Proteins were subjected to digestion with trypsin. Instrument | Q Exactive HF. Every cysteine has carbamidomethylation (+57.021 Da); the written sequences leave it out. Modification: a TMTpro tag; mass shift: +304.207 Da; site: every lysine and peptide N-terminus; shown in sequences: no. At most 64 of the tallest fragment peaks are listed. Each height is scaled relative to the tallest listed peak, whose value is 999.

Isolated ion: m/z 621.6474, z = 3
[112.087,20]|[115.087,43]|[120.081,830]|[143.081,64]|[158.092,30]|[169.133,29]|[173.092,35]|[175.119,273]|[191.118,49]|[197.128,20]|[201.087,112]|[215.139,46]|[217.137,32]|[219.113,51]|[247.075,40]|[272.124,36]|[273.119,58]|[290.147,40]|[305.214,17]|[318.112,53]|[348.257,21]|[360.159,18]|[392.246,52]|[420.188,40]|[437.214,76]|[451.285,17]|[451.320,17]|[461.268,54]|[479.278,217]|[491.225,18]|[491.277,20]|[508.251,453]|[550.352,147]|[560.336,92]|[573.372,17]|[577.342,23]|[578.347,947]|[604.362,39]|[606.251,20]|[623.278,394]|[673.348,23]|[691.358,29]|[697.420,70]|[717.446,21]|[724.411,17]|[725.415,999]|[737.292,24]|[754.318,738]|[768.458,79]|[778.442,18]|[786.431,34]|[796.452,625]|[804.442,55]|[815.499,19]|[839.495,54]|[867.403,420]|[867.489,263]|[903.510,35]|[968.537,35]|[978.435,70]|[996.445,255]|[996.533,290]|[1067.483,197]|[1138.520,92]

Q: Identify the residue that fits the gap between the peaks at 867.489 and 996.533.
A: The gap equals 129.044 and corresponds to glutamate (E), which has a residue mass of 129.043.

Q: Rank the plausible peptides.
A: SSVFAAEIMDAFDR
Estimated confidence: secure, 99%

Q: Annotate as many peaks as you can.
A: 112.087 -> immonium R-17; 115.087 -> AA-28 internal; 120.081 -> immonium F; 143.081 -> AA internal; 158.092 -> y1-17; 173.092 -> AE-28 internal; 175.119 -> y1; 201.087 -> AE internal; 219.113 -> y3^2; 247.075 -> MD internal; 272.124 -> AAE internal; 273.119 -> y2-17; 290.147 -> y2; 305.214 -> whole tag; 318.112 -> MDA internal; 360.159 -> IMD internal; 392.246 -> b1; 420.188 -> y3-17; 437.214 -> y3; 451.285 -> a2; 461.268 -> b2-18; 479.278 -> b2; 491.225 -> y4-17; 508.251 -> y4; 550.352 -> a3; 560.336 -> b3-18; 578.347 -> b3; 606.251 -> y5-17; 623.278 -> y5; 697.420 -> a4; 725.415 -> b4; 737.292 -> y6-17; 754.318 -> y6; 768.458 -> a5; 778.442 -> b5-18; 796.452 -> b5; 839.495 -> a6; 867.403 -> y7; 867.489 -> b6; 968.537 -> a7; 978.435 -> y8-18; 996.445 -> y8; 996.533 -> b7; 1067.483 -> y9; 1138.520 -> y10

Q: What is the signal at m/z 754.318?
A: The m/z 754.318 peak is y6, meaning the last 6 residues (MDAFDR), charge 1+.

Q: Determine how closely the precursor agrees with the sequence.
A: Theory gives m/z 621.6474; the error is then -0.1 ppm.

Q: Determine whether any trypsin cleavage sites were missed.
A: Zero missed sites.

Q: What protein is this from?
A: Bcl-2-related ovarian killer protein (Bok, Q792S6), residues 7 to 20; number of other genes with the same peptide: 1.